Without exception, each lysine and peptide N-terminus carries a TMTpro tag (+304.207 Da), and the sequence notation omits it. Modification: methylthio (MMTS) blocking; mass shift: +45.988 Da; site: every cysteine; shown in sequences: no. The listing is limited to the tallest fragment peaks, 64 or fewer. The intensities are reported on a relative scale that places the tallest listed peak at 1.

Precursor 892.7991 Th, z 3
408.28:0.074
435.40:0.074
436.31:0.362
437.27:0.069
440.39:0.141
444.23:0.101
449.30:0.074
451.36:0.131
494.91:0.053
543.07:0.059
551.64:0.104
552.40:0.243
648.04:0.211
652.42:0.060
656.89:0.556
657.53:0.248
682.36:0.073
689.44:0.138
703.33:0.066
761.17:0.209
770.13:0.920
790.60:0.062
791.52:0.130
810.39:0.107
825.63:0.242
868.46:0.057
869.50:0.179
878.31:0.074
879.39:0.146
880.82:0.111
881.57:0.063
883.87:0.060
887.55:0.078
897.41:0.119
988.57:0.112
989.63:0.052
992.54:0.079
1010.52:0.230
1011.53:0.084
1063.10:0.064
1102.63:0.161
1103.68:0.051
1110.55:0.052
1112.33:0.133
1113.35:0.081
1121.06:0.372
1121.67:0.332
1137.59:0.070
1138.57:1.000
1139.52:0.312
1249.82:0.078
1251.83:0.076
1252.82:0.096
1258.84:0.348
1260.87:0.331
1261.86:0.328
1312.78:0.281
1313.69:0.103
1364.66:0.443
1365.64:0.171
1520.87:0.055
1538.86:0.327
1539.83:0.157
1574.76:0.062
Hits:
1) MPCQSLQPEPINTPTHTK, probability 0.99
Mods: only the fixed ones
Formula: C103[13C]14H192N26[15N]4O34S3
Share of listed intensity explained: 72%
Bond coverage: 14 of 17
Protein: Proliferation marker protein Ki-67 (MKI67, P46013)
Species: Homo sapiens
Measured neutral mass: 2675.375 Da
Order not shown by the fragments: P2-C3, P8-E9, P10-I11
Identified fragments: a1 408.28 | b1 436.31 | b1 13C 437.27 | y5^2+ 444.23 | y1 451.36 | y6^2+ 494.91 | y2 552.40 | y9-H2O^2+ 648.04 | y9^2+ 656.89 | b3 682.36 | y3 689.44 | y11-H2O^2+ 761.17 | y11^2+ 770.13 | y4 790.60 | b4 810.39 | y5-H2O 869.50 | b5-H2O 879.39 | y13-H2O^2+ 881.57 | y5 887.55 | b5 897.41 | y6 988.57 | y6 13C 989.63 | b6-H2O 992.54 | b6 1010.52 | b6 13C 1011.53 | b16^2+ 1063.10 | y7 1102.63 | y7 13C 1103.68 | a7 1110.55 | y17-H2O^2+ 1112.33 | y17^2+ 1121.06 | b7 1138.57 | b7 13C 1139.52 | y9 1312.78 | y9 13C 1313.69 | b9 1364.66 | b9 13C 1365.64 | y11-H2O 1520.87 | y11 1538.86 | y11 13C 1539.83 | b11 1574.76

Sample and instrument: Biological source: Homo sapiens. Digestion was done with trypsin. Acquired on Orbitrap Fusion Lumos with CID. Fragments were measured at unit resolution, so match them within 0.5 m/z.